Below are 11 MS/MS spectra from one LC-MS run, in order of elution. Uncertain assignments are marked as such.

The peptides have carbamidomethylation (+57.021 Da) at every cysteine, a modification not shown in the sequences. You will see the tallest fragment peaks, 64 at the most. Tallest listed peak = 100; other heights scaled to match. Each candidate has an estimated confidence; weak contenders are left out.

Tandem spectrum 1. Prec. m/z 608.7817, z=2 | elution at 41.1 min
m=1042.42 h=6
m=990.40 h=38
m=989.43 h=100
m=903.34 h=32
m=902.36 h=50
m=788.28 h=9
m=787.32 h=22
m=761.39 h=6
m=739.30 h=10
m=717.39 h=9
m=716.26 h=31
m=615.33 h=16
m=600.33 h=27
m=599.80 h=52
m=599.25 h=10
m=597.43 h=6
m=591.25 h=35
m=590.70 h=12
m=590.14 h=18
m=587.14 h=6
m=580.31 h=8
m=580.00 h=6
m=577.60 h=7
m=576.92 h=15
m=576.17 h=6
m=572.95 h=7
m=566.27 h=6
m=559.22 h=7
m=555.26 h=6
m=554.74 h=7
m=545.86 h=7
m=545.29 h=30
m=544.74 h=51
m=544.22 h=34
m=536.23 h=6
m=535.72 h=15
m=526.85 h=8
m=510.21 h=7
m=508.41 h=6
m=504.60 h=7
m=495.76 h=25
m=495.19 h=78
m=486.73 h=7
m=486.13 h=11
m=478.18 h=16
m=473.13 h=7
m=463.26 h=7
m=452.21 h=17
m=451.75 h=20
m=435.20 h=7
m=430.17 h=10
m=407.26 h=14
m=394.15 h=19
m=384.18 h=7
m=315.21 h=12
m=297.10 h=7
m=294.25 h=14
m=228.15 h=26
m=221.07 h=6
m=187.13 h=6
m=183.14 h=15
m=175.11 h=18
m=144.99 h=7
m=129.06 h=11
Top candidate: GAVSN[Deamidated]ATHTSDR
Match probability: 99%
Not ruled out: none in contention
Formula: C47H77N17O21
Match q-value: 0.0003
Protein: Breast cancer anti-estrogen resistance protein 1 (Bcar1, Q61140)
Location: 528-539
Precursor neutral mass: 1215.549 Da
Order taken from the database: T9-D11
Annotated peaks: y9 (989.43), y9 2+ (495.19), prec-H2O 2+ (599.80), y10 2+ (544.74), y8 (902.36), y9 isotope (990.40), y8 isotope (903.34), y6 (716.26), b3 (228.15), y7 (787.32), y8 2+ (451.75), y7 2+ (394.15), y1 (175.11), y5 (615.33), y4 (478.18), y10-H2O 2+ (535.72), b4 (315.21), b2 (129.06), b5 (430.17), b8 (739.30), y6 isotope (717.39), y7 isotope (788.28), y11 2+ (580.31), a6 (473.13), b4-H2O (297.10), b11 (1042.42)

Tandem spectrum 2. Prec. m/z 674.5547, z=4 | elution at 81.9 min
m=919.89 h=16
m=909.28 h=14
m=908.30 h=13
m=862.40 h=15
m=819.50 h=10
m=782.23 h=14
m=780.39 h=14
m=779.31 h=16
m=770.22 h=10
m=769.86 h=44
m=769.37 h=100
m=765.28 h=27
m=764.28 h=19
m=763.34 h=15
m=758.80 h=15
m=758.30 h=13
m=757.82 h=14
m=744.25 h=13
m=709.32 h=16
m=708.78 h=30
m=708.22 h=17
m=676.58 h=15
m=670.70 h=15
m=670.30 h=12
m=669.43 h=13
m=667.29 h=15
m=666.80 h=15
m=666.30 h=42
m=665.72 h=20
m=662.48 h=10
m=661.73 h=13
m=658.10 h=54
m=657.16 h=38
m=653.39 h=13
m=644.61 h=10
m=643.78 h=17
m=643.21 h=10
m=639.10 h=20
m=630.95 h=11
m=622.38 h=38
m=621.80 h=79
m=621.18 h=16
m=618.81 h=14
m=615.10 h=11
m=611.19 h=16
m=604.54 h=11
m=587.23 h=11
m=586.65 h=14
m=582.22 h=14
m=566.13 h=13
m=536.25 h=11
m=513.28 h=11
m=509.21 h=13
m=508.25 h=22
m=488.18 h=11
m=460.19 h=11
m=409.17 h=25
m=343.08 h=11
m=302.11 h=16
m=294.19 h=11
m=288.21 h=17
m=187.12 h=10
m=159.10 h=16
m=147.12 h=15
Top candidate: AKHTQESCETWGVN[Deamidated]GETGTLVDM[Oxidation]K
Match probability: 95%
Not ruled out: none in contention
Formula: C111H175N31O43S2
Protein: T-complex protein 1 subunit gamma (Cct3, P80318)
Location: 468-491
Precursor neutral mass: 2694.190 Da
Order taken from the database: A1-E9, T10-W11, N14-E16, G18-T19
Annotated peaks: b12 2+ (708.78), y3 (409.17), y4 (508.25), y7 (779.31), W immonium (159.10), y5 (621.18), y1 (147.12), y8-H2O (862.40), b13 2+ (757.82), y13 2+ (669.43), b16 2+ (908.30), y2 (294.19), b9 2+ (536.25)

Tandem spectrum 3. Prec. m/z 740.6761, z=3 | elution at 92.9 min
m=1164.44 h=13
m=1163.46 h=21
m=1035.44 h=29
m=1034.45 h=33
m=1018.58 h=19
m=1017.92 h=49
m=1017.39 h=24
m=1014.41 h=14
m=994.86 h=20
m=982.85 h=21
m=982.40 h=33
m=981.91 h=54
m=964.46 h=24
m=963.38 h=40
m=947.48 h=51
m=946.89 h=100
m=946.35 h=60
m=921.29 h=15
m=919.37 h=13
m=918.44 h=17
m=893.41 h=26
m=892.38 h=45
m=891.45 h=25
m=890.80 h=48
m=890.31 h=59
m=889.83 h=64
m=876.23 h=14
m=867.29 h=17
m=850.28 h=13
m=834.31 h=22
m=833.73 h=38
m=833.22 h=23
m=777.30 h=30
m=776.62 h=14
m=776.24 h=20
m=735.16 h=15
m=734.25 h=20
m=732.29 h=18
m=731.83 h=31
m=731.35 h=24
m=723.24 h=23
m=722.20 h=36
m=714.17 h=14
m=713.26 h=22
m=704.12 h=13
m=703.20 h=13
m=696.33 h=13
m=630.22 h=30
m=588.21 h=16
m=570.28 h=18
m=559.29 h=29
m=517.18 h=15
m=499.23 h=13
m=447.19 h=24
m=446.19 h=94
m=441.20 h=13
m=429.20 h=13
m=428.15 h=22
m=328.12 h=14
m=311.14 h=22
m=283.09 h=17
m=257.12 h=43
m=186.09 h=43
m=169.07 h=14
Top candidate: ANAALLDYTLCHYPHCGDK picked at isotope +1
Match probability: 90%
Not ruled out: none in contention
Formula: C96H143N27O30S2
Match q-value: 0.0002
Protein: Steroidogenic factor 1 (Nr5a1, P33242)
Location: 398-416
Precursor neutral mass: 2219.006 Da (M+1 peak)
Order taken from the database: A1-N2, Y8-H12, P14-K19
Annotated peaks: y15 2+ (946.89), y14 2+ (889.83), y16 2+ (981.91), y17 2+ (1017.92), b2 (186.09), b3 (257.12), y13 2+ (833.73), b4-NH3 (311.14), y6 (713.26), y12 2+ (776.24), b2-NH3 (169.07), y7 (876.23), b4 (328.12), b5 (441.20), y6-NH3 (696.33)

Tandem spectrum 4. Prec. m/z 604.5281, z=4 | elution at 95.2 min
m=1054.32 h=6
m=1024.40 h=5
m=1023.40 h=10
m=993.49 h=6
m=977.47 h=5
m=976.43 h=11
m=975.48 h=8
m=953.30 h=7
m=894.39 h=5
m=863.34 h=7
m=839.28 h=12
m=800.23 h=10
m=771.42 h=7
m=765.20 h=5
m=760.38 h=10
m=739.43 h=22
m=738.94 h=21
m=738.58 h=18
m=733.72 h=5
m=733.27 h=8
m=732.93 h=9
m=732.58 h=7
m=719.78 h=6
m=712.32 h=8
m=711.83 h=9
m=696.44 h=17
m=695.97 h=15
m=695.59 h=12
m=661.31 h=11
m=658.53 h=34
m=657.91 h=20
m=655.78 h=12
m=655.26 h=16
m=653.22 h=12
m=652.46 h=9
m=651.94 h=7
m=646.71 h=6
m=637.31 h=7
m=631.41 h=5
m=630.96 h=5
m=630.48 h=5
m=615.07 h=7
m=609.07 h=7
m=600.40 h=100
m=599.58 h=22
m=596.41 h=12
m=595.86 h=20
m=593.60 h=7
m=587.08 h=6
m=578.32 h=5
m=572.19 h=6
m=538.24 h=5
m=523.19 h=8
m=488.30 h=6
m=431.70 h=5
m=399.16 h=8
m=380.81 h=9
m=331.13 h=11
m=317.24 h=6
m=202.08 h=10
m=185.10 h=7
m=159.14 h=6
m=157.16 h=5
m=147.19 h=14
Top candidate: unidentified
Precursor neutral mass: 2414.083 Da

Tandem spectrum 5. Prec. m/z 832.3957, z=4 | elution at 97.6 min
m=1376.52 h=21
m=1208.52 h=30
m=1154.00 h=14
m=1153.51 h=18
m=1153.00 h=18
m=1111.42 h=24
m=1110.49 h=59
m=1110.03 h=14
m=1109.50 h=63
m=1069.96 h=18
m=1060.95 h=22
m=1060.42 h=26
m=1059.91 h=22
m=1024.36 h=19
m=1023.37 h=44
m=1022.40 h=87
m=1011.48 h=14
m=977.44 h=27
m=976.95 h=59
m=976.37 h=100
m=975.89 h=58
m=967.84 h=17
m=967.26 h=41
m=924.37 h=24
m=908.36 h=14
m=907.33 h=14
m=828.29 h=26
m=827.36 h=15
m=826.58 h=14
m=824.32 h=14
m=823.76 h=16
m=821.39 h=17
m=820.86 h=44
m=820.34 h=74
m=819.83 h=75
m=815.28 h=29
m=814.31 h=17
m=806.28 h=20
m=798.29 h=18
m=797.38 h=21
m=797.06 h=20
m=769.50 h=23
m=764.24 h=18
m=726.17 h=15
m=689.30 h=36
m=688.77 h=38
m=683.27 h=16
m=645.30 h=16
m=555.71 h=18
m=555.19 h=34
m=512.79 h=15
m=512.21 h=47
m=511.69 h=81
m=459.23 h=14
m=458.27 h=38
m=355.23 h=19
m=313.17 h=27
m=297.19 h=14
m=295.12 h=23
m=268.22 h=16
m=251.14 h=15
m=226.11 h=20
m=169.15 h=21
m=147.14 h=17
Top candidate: LHDDEAM[Oxidation]ETEKPLLPSQPAVSPQAS[Phospho]TPVSR
Match probability: 45%
Not ruled out: LHDDEAM[Oxidation]ETEKPLLPSQPAVSPQAST[Phospho]PVSR, probability 40%
The doubt is over which residue is modified.
Precursor neutral mass: 3325.554 Da
Annotated peaks, taking the likeliest candidate: b17 2+ (976.37), y9 (1022.40), y9 2+ (511.69), b14 2+ (819.83), y10 (1109.50), y9 isotope (1023.37), y13 2+ (688.77), y4 (458.27), y10 2+ (555.19), y11 (1208.52), b7 (828.29), b19 2+ (1060.42), y7 (797.38), y13 (1376.52), b21 2+ (1153.00), b2 (251.14), y6 (726.17), y8-H3PO4 (827.36), y10-H3PO4 (1011.48), y8-NH3 (908.36), y8-H2O (907.33), b20 2+ (1110.03), y4 isotope (459.23)

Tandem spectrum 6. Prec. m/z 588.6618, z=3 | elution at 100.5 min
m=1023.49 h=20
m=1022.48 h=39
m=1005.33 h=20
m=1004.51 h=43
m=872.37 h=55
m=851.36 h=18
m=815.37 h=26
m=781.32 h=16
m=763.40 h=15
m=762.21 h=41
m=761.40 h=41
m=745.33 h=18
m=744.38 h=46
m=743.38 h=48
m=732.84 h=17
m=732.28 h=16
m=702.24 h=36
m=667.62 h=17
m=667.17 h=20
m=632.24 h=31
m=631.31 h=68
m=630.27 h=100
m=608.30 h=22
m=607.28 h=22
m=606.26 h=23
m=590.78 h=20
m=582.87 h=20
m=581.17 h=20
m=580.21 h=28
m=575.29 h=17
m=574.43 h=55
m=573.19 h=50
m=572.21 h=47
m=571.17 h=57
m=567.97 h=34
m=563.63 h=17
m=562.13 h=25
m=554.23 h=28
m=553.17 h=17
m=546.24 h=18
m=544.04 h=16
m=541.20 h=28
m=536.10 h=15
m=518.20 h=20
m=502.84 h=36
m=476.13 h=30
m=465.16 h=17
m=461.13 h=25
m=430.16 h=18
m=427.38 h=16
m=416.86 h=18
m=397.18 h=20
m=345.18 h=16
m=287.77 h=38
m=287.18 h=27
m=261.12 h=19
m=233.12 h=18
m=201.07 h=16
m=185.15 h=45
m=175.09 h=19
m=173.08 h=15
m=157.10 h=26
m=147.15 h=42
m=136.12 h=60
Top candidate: LKENLYPYLGPSTLR
Match probability: 90%
Not ruled out: none in contention
Formula: C82H130N20O23
Precursor neutral mass: 1762.964 Da
Order taken from the database: L1-K2, E3-Y6, S12-L14
Annotated peaks: y6 (630.27), Y immonium (136.12), y5 (573.19), y7 (743.38), y13 2+ (762.21), b6 (761.40), b9 2+ (567.97), y4 (476.13), b5-H2O (580.21), y5 2+ (287.18), y1-H2O (157.10), prec-H2O 3+ (582.87), y1 (175.09), b7 2+ (430.16)

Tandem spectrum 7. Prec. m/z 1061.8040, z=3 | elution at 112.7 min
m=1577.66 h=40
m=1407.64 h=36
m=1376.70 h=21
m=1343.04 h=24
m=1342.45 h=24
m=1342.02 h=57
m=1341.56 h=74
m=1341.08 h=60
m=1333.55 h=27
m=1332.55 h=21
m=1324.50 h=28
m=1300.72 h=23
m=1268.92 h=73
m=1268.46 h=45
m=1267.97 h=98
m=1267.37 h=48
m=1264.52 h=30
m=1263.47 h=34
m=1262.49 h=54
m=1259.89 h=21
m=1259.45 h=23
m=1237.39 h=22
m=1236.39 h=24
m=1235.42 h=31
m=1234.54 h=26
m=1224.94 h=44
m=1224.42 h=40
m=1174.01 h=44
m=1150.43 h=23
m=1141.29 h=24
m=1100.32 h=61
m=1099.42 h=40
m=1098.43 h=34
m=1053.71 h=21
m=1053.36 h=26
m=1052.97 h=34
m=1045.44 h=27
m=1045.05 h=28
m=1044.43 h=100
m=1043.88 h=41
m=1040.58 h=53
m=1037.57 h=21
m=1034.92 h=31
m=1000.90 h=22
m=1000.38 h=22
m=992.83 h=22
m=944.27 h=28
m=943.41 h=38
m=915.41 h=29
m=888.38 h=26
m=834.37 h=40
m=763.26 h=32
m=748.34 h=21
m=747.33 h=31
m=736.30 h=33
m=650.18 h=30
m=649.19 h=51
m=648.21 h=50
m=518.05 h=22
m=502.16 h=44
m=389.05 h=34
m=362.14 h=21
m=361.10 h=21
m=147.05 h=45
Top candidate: GSDELFSTCVSNGPFIM[Oxidation]SSSASAAN[Deamidated]GNDSKK picked at isotope +1
Match probability: 85%
Not ruled out: something else, probability 15%
Formula: C130H204N36O53S2
Protein: Polypyrimidine tract-binding protein 1 (Ptbp1, P17225)
Location: 15-45
Precursor neutral mass: 3182.390 Da (M+1 peak)
Order taken from the database: G1-E4, C9-V10, P14-M17, S20-A23, G26-D28, S29-K30
Annotated peaks: y21 2+ (1044.43), y26 2+ (1341.56), b6 (649.19), y6 (648.21), y25 2+ (1267.37), y1 (147.05), y23 2+ (1174.01), b5 (502.16), y24 2+ (1224.42), y8 (834.37), y19 2+ (943.41), b4 (389.05), b7 or y15 2+ (736.30), y7 (763.26), y18 2+ (915.41), y14 (1324.50), y9-NH3 (888.38), y12 (1150.43), y20 2+ (1000.38), a4 (361.10), y3 (362.14), y26-NH3 2+ or y26-H2O 2+ (1332.55)

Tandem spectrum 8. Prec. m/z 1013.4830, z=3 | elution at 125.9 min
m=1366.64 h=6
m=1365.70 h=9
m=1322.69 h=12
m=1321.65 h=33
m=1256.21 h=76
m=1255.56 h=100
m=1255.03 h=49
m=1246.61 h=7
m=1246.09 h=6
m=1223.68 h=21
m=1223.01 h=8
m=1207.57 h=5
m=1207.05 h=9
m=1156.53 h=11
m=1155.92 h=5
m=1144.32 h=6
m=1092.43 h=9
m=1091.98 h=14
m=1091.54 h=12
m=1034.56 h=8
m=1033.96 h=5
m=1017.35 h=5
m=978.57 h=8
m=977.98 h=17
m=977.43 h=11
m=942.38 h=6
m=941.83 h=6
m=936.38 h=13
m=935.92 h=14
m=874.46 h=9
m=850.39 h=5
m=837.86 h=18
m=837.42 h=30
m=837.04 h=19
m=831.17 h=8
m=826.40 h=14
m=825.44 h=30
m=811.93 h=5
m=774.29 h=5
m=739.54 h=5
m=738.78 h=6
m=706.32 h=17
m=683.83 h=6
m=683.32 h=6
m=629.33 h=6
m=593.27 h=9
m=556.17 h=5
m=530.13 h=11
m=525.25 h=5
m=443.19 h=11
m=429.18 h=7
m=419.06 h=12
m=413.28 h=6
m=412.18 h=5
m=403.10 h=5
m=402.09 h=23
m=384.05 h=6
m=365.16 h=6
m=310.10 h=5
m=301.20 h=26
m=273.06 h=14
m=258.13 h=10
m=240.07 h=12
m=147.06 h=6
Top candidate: CEEQ[Ammonia-loss]PTEDIAM[Oxidation]IEQPSKDIPVTVQPGK
Match probability: 50%
Not ruled out: something else, probability 50%
Precursor neutral mass: 3037.427 Da
Annotated peaks: y23 2+ (1255.56), b22 2+ (1256.21), y8 (825.44), y3 (301.20), b3-NH3 (402.09), y23 3+ or b14 2+ (837.04), y18 2+ (977.98), y8 isotope (826.40), y20 2+ (1091.98), b2-NH3 (273.06), b3 (419.06), b4 (530.13), y22 2+ (1207.05), y13 (1365.70), y24 3+ (874.46), y19 2+ (1034.56), y4 (429.18), y13 2+ (683.32), y23-H2O 2+ (1246.09), y8 2+ (413.28), y6 (629.33), y13 isotope (1366.64), y1 (147.06), y4-NH3 (412.18), y15 2+ (811.93), b3-NH3 isotope (403.10)

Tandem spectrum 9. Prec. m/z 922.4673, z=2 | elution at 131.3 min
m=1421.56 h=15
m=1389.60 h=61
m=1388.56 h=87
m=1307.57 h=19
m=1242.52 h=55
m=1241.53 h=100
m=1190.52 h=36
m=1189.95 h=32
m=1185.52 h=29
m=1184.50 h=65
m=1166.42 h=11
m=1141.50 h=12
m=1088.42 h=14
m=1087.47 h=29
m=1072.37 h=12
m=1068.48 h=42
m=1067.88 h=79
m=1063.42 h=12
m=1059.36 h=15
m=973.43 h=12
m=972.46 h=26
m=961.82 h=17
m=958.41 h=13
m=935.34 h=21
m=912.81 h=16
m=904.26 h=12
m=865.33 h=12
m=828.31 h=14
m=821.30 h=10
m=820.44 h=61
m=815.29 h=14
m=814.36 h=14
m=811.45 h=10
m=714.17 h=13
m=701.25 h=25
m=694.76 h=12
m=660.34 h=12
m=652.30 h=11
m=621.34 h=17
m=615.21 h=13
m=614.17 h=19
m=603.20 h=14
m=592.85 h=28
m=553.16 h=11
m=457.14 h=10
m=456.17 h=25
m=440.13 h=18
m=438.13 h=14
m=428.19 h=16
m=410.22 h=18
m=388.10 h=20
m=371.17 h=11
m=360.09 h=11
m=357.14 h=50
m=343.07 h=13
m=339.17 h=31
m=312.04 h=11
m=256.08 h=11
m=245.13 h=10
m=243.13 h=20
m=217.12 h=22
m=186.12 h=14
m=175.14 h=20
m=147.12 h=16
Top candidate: ELNVFGPN[Deamidated]GTLSPDLNR
Match probability: 95%
Not ruled out: none in contention
Formula: C80H126N22O28
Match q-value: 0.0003
Protein: G protein-coupled receptor kinase 5 (Grk5, Q8VEB1)
Location: 523-539
Precursor neutral mass: 1842.920 Da
Order taken from the database: E1-L2, G9-T10, P13-N16
Annotated peaks: y12 (1241.53), y13 (1388.56), y11 (1184.50), y13 isotope (1389.60), y12 isotope (1242.52), b3 (357.14), b3-H2O (339.17), y10 (1087.47), y11 isotope (1185.52), y11 2+ (592.85), y9 (972.46), b4 (456.17), y6 (701.25), b2 (243.13), y1 (175.14), y5 (614.17), y12 2+ (621.34), a4 (428.19), y10 isotope (1088.42), b5 (603.20), y7 (814.36), b4-H2O (438.13), b6 (660.34), y9 isotope (973.43), y13 2+ (694.76), b4 isotope (457.14)

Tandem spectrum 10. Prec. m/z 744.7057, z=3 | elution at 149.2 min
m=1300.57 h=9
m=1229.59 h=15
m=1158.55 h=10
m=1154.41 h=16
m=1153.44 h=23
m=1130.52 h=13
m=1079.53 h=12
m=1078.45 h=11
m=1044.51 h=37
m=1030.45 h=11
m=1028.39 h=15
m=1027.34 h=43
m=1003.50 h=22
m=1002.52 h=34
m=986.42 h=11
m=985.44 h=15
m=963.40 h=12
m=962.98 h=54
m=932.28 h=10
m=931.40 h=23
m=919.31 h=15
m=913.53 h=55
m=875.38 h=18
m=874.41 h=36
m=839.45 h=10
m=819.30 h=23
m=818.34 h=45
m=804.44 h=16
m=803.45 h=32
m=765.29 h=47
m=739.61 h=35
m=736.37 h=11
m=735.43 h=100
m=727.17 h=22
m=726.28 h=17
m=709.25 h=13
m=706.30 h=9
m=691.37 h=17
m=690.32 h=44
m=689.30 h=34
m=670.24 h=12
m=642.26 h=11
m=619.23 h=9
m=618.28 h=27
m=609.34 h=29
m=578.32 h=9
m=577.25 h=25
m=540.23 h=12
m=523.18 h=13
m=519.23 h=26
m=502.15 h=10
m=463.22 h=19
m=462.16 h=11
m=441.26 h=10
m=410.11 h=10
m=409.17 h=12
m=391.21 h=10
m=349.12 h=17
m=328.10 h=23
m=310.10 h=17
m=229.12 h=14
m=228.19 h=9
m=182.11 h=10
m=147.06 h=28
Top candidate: VVGGLNSYEYAFLEAVQESR picked at isotope +1
Match probability: 90%
Not ruled out: none in contention
Formula: C100H151N25O33
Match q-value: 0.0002
Protein: Muellerian-inhibiting factor (Amh, P27106)
Location: 70-89
Precursor neutral mass: 2231.095 Da (M+1 peak)
Order taken from the database: V1-N6, S7-E9, Y10-A11, S19-R20
Annotated peaks: y7 (818.34), y6 (689.30), b7-H2O (609.34), y5 (618.28), y4 (519.23), b11 2+ (577.25), y8 (931.40), b11 (1153.44), y7 isotope (819.30), b11 isotope (1154.41), b18 2+ (985.44), b9 (919.31), b6 (540.23), y9 (1078.45), y3 (391.21), y4-NH3 (502.15), y8 isotope (932.28), a3 (228.19), y5 isotope (619.23), b12 (1300.57)

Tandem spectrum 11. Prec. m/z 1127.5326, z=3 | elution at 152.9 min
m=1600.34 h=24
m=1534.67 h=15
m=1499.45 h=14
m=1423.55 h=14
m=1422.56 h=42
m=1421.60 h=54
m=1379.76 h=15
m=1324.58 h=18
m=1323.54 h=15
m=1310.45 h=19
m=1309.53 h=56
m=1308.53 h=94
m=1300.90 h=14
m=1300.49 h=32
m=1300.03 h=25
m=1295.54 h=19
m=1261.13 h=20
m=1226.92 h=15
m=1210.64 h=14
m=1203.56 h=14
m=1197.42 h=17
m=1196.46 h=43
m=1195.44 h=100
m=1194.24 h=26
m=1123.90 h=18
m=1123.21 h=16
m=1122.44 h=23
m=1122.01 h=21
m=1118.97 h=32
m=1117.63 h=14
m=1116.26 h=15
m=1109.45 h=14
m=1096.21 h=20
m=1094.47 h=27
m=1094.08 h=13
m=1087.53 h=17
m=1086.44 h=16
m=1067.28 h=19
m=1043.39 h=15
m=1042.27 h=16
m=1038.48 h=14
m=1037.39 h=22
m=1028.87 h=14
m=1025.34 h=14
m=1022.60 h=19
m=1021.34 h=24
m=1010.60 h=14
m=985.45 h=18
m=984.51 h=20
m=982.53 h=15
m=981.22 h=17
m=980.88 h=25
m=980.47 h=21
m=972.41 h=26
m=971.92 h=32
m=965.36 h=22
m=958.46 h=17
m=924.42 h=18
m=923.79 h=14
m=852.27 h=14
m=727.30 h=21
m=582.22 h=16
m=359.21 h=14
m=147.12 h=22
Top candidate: QESQRPFFW[Trp->Kynurenin]IFM[Oxidation]DNLLLTEDDQETTTR
Match probability: 35%
Not ruled out: something else, probability 65%
Precursor neutral mass: 3379.576 Da
Annotated peaks: y10 (1195.44), y11 (1308.53), y11 isotope (1309.53), y12 (1421.60), y10 isotope (1196.46), y12 isotope (1422.56), b15-H2O 2+ or b15-NH3 2+ (971.92), y9 (1094.47), b15 2+ (980.88), y8 (965.36), b16 2+ (1037.39), y18 2+ (1086.44), b10 or b21 2+ (1323.54), y13 (1534.67), b14 2+ (923.79), b9 (1210.64)

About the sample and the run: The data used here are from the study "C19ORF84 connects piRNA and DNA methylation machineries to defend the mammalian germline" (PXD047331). The analysed material came from Mus musculus. The study examines how the piRNA pathway directs DNA methylation of young transposons in the male mouse germline, identifying C19ORF84 as a partner of SPOCD1 that links it to the de novo methylation machinery. Immunoprecipitation-mass spectrometry of tagged germline proteins was used to define interactors; this run is an HA-tagged DNMT3L pull-down. Digested with trypsin. Instrument: Orbitrap Fusion Lumos, HCD. Fragments were measured at unit resolution, so match them within 0.5 m/z.